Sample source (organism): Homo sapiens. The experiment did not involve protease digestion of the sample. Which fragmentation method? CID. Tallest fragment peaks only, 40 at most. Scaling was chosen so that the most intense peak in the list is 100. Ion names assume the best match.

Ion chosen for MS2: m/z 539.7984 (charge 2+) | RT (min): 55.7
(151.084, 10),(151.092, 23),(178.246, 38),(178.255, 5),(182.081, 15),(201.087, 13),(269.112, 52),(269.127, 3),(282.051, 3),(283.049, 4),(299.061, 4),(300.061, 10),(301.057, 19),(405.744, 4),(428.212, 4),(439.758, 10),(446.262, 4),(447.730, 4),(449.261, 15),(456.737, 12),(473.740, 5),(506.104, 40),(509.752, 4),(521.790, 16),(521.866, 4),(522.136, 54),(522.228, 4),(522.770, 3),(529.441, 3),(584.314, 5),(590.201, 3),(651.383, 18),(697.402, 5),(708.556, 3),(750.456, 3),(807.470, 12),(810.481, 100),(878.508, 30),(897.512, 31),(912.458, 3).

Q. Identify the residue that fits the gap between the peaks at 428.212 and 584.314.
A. The observed gap, 156.102, agrees with the residue mass of arginine (R), 156.101.

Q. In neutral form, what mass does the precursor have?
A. 1077.582 Da, from (m/z − 1.00728) × 2.

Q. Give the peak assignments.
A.
- y1, 182.081
- y2, 269.112
- y5, 651.383
- y6, 750.456
- y7, 807.470
- y8, 878.508
- y8++, 439.758
- b2, 201.087
- b5, 428.212
- b6, 584.314
- b7, 697.402
- b8, 810.481
- b8++, 405.744
- b9, 897.512
- b9++, 449.261

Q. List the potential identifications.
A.
1) AEAGVRLLSY, 99%